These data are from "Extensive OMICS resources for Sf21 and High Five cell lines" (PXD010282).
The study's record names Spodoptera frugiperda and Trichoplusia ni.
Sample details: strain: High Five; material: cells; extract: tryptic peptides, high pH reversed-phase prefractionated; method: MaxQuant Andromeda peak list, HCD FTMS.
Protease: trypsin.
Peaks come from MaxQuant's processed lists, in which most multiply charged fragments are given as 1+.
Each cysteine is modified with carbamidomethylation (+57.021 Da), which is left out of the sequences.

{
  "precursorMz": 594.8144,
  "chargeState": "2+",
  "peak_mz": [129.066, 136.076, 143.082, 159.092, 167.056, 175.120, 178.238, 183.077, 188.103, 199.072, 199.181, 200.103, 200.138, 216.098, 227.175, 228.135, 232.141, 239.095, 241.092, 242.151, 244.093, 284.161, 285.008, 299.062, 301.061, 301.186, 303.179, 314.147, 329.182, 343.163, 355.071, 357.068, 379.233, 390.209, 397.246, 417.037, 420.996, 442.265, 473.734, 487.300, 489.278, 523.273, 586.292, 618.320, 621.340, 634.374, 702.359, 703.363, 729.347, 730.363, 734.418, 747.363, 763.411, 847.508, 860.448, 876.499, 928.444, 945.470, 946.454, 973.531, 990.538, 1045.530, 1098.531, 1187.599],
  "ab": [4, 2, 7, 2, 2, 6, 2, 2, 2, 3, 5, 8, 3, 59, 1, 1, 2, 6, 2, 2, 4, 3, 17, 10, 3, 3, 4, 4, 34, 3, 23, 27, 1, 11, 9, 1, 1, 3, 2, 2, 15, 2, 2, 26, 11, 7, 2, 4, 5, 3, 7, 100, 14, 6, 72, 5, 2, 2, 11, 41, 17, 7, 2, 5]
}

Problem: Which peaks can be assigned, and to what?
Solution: 747.363 y7 | 860.448 y8 | 216.098 b2 | 973.531 y9 | 329.182 b3 | 618.320 y6 | 489.278 y5 | 390.209 y4 | 175.120 y1 | 199.181 int. LI-CO | 729.347 y7-H2O | 129.066 int. AG | 303.179 y3 | 199.072 b2-NH3 | 301.186 a3 | 442.265 b4 | 200.138 int. NL-CO | 232.141 y2 | 188.103 a2 | 227.175 int. LI | 228.135 int. NL

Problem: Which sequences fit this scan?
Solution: TNLIEEVSAGR (99%)